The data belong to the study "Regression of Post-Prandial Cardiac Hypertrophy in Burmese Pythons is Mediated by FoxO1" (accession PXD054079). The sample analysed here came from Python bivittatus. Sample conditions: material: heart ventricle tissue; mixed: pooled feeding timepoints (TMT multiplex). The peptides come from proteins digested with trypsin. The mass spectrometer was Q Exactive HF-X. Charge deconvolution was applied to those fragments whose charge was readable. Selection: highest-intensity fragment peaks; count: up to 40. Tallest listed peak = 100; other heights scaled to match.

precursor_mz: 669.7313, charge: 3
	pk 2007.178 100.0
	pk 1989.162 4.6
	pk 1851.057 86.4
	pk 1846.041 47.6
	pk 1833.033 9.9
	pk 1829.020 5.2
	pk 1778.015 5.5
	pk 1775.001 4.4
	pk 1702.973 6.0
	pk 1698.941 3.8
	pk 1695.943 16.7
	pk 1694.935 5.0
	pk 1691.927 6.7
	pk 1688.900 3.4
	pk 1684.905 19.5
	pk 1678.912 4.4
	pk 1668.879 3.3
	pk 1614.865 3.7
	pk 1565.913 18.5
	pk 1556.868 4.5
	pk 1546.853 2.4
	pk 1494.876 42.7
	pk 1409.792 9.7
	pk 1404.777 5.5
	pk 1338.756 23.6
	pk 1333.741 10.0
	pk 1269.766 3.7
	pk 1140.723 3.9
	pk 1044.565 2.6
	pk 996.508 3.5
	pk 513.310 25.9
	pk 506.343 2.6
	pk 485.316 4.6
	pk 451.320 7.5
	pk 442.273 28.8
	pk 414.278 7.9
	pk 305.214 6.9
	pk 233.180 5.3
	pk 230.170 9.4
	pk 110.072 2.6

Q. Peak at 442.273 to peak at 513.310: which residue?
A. Observed difference: 71.037. Matching residue: alanine (A). Residue mass: 71.037.

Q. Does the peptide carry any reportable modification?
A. Yes, this peptide carries a TMTpro tag on the N-terminus, a TMTpro tag on K8 and a TMTpro tag on K9.

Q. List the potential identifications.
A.
  [TMTpro]-HAPQEEQK[TMTpro]K[TMTpro] (confidence 0.99)

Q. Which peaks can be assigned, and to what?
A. 451.320 y1 +K[TMTpro] | 506.343 y3²⁺ +QK[TMTpro] | 1140.723 y4 +E | 1269.766 y5 +E | 1494.876 y7 +PQ | 1565.913 y8 +A | 442.273 b1 +[TMTpro]-H | 513.310 b2 +A | 996.508 b6 | 1556.868 b8 +QK[TMTpro] | 414.278 a1 | 485.316 a2 | 2007.178 prec | 1044.565 internal PQEEQK[TMTpro] | 110.072 Imm-H | 305.214 whole tag

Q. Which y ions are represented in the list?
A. y1, y3, y4, y5, y7 and y8.

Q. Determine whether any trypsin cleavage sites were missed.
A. Cleavage did not occur after K8; the total is 1.

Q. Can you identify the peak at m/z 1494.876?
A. m/z 1494.876 is identified as y7, representing the last 7 residues (PQEEQKK), charge 1+.